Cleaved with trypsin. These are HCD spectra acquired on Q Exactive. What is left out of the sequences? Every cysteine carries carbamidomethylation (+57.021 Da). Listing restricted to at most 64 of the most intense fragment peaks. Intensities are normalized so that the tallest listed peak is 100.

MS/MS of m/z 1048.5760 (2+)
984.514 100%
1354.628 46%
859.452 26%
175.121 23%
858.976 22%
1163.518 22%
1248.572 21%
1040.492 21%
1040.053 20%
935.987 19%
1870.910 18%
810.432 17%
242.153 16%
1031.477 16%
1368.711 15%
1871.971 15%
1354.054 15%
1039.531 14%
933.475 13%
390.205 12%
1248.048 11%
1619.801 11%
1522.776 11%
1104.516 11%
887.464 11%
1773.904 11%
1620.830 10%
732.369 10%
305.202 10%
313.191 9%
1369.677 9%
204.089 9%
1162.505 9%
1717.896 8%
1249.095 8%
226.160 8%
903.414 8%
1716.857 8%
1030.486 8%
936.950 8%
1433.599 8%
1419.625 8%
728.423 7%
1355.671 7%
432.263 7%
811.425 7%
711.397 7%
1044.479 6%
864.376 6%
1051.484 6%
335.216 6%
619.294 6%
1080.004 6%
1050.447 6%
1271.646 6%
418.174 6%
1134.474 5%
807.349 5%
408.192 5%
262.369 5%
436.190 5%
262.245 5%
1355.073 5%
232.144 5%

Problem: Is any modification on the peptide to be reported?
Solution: None.

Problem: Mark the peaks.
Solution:
- 984.514: y19++
- 175.121: y1+
- 1040.053: p-NH3++
- 935.987: y18++
- 810.432: y15++
- 1368.711: y12+
- 1522.776: y14+
- 887.464: y17++
- 1773.904: y17+
- 305.202: b3-H2O+
- 1716.857: y16+
- 728.423: b8+
- 1271.646: y11+
- 232.144: y2+

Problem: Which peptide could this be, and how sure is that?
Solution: KPPGPPPGPPPPQVVQMYGR
How sure: 99%